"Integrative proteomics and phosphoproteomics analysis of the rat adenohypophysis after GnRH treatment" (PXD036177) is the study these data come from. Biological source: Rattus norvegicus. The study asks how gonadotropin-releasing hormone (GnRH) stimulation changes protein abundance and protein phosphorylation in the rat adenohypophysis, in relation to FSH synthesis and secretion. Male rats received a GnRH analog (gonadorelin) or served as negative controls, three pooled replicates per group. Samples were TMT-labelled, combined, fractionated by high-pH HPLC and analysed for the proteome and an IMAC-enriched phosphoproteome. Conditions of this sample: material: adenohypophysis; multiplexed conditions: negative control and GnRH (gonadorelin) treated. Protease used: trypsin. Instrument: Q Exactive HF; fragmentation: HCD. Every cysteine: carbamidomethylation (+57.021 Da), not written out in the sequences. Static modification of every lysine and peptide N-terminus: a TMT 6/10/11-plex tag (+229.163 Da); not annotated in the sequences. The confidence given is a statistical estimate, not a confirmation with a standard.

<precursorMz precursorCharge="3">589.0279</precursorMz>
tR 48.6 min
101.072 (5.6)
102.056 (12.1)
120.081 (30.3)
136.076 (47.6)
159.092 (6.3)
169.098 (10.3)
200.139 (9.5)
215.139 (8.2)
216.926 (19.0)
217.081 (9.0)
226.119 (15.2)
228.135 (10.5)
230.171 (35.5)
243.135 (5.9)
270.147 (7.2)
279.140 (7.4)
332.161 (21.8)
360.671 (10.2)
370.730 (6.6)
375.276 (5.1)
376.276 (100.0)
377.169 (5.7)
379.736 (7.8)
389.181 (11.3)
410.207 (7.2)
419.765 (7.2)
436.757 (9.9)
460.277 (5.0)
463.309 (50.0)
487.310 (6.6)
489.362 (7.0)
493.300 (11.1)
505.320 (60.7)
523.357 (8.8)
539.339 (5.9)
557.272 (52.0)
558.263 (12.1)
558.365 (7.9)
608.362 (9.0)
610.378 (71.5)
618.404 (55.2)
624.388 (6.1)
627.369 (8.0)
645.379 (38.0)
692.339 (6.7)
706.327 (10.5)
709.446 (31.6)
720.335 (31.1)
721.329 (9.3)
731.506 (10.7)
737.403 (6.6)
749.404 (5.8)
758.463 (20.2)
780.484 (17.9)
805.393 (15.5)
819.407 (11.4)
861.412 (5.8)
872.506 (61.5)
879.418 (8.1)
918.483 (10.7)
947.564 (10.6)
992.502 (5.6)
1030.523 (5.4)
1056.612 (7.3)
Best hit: TLNSINIAVFSK (confidence 0.99)
Modified residues: only the fixed ones; Molecular formula: C75[13C]8H139N17[15N]2O22; Cleavages seen: 8 of 11; Species: Rattus norvegicus; Measured neutral mass: 1764.062 Da
Peak labels: {"y1": 376.276, "y3": 610.378, "b6": 872.506, "y2": 463.309, "b4": 645.379, "intact tag": 230.171, "y4": 709.446, "F immonium": 120.081, "b5": 758.463, "y5": 780.484, "b4-H2O": 627.369}